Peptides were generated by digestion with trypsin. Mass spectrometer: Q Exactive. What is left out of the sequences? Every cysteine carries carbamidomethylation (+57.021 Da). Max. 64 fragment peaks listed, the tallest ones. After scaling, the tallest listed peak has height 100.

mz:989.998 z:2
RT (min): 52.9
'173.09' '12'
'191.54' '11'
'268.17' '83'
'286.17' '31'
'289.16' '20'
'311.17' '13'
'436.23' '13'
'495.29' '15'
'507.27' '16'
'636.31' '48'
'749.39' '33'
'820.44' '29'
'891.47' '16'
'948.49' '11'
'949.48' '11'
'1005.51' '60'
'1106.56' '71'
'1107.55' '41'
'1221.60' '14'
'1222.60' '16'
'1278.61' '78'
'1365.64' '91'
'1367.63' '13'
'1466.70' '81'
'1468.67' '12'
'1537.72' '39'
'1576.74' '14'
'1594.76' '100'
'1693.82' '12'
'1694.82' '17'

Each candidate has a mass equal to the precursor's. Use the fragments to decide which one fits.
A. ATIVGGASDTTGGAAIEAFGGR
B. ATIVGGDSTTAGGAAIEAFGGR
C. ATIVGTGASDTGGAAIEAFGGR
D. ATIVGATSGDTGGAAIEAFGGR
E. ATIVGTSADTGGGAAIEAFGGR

D fits best. Matched ions (b and y): 15 for A, 14 for B, 16 for C, 19 for D and 15 for E.

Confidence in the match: secure
Ion assignments: y18+ 1594.76; y15+ 1365.64; b3-H2O+ 268.17; y16+ 1466.70; y14+ 1278.61; y12+ 1106.56; y11+ 1005.51; y6+ 636.31; y17+ 1537.72; y7+ 749.39; b3+ 286.17; y8+ 820.44; y3+ 289.16; y19+ M+1 1694.82; y5+ 507.27; y13+ M+1 1222.60; y9+ 891.47; b6-H2O+ 495.29; y13+ 1221.60; y18-H2O+ 1576.74; y4+ 436.23; b2+ 173.09; y19+ 1693.82; y10+ 948.49